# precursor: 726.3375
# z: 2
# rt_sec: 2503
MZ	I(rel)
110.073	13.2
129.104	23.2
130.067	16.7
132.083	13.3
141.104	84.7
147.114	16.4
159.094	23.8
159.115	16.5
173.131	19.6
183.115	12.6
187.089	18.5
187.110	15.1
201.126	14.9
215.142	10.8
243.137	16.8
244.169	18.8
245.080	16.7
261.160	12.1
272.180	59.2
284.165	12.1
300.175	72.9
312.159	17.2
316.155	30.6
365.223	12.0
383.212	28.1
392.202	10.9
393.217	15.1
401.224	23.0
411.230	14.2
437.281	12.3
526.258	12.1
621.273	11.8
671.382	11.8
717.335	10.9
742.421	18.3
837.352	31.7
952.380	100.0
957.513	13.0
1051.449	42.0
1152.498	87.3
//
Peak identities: 952.380 (y8), 1152.498 (y10), 300.175 (b2), 272.180 (a2), 1051.449 (y9), 837.352 (y7), 316.155 (int. TVN[Deamidated]), 383.212 (b3-18), 159.094 (immonium W), 129.104 (y1-18), 401.224 (b3), 173.131 (int. TV-28), 147.114 (y1), 201.126 (int. TV), 183.115 (int. TV-18), 261.160 (y2), 621.273 (y5), 717.335 (parent-18^2), 392.202 (y3)
Candidates, best first:
- IWTVN[Deamidated]SENDMNK (99%)
Modifications: deamidation on N5 | Elemental formula: C61H94N16O23S | Monoisotopic mass: 1450.6398 Da | Precursor error: +14.2 ppm | Matched intensity: 62% | Bonds covered: 8 of 11 | From protein: Glycerophosphoryl diester phosphodiesterase (C122C_0019, A0ABM9V5S4) | Observed mass: 1450.660 Da

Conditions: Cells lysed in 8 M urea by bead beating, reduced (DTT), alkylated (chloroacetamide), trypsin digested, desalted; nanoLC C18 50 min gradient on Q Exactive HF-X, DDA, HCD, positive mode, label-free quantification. Recorded for this sample: material: bacterial cells; medium: meat simulation medium; time: exponential growth phase. The proteins had been digested by trypsin. Spectra were acquired by HCD fragmentation; the instrument was Q Exactive HF-X.